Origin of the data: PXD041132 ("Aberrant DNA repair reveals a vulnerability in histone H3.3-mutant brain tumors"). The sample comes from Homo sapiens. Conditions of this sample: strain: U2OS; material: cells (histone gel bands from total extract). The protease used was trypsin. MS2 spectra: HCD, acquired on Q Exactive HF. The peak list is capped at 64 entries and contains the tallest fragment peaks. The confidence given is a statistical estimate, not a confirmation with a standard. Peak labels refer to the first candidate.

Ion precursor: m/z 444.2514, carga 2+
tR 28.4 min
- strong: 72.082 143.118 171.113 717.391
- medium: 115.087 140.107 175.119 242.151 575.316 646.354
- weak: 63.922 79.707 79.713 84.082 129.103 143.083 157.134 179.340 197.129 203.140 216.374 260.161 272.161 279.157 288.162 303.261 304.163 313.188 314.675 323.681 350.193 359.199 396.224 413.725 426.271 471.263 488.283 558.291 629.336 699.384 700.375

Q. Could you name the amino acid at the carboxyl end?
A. It is arginine (R).

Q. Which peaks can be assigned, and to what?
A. 175.119 = y1 | 304.163 = y2 | 488.283 = y3 | 575.316 = y4 | 288.162 = y4^2 | 646.354 = y5 | 323.681 = y5^2 | 717.391 = y6 | 359.199 = y6^2 | 171.113 = b2 | 242.151 = b3 | 313.188 = b4 | 471.263 = y3-NH3 | 558.291 = y4-NH3 | 279.157 = y4-H2O^2 | 314.675 = y5-H2O^2 | 699.384 = y6-H2O | 350.193 = y6-H2O^2 | 143.118 = a2 | 115.087 = int. AA-CO | 143.083 = int. AA | 272.161 = int. SK(+56.03) | 72.082 = immonium V

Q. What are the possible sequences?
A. AVAASK(+56.03)ER
Certainty: fairly confident

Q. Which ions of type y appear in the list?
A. y1, y2, y3, y4, y5 and y6.

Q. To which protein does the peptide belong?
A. Histone H1.4 (H1-4, P10412), residues 47 to 54 (other genes whose proteins hold it: 3).